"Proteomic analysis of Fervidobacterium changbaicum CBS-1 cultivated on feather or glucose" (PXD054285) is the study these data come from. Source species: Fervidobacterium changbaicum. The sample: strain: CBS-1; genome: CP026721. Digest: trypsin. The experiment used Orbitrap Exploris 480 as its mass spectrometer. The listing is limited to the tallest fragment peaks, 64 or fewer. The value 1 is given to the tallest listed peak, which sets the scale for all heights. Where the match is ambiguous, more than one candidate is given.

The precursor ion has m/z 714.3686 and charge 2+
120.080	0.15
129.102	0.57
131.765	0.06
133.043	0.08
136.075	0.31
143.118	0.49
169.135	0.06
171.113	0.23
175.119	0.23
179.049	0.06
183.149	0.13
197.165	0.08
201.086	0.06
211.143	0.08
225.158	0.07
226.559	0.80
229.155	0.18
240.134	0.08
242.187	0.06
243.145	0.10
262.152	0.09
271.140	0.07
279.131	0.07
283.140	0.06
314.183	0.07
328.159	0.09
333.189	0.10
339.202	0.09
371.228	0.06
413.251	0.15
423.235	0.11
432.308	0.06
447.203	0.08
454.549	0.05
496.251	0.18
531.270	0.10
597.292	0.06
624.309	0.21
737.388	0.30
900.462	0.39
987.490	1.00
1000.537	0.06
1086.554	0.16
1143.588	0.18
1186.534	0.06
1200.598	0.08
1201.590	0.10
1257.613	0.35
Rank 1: GLGGGVSYLQYASR (high, 99%)
Modifications: none | Chemical formula: C63H98N18O20 | Explained intensity: 55% | Cleavages seen: 12 of 13 | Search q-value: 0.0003 | Protein: Probable lipid II flippase MurJ (mviN, A0ABX5QS17) | Species: Fervidobacterium changbaicum | Order taken from the database: G1-L2
Marked peaks: 136.075 (imm. Y) | 143.118 (a2) | 171.113 (b2) | 175.119 (y1) | 262.152 (y2) | 271.140 (GGGV internal) | 333.189 (y3) | 423.235 (b6-18) | 496.251 (y4) | 624.309 (y5) | 737.388 (y6) | 900.462 (y7) | 987.490 (y8) | 1086.554 (y9) | 1143.588 (y10) | 1200.598 (y11) | 1257.613 (y12)